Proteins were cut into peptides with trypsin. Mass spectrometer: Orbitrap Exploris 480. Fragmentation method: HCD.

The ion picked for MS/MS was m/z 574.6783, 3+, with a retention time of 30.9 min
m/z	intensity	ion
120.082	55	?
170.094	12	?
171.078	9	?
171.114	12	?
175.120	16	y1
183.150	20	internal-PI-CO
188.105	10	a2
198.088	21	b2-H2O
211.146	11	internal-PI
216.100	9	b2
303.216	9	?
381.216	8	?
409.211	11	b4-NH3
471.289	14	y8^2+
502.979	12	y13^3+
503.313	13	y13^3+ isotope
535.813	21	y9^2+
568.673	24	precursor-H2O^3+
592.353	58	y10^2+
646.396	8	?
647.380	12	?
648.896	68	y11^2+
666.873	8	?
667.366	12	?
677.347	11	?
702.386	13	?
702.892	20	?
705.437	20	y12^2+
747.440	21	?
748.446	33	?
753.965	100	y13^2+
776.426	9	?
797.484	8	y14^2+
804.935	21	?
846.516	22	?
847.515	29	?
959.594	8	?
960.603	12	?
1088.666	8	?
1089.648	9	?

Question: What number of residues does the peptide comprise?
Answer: 15 residues.

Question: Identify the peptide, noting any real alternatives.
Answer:
- QSPIILEAQQVIARR 99%
Further peaks fit a co-eluting peptide: LGFADEQIVTTLEKR (3+), giving b2 = 171.114, y2 = 303.216, y5 = 646.396, y6 = 747.440, y7 = 846.516, y8 = 959.594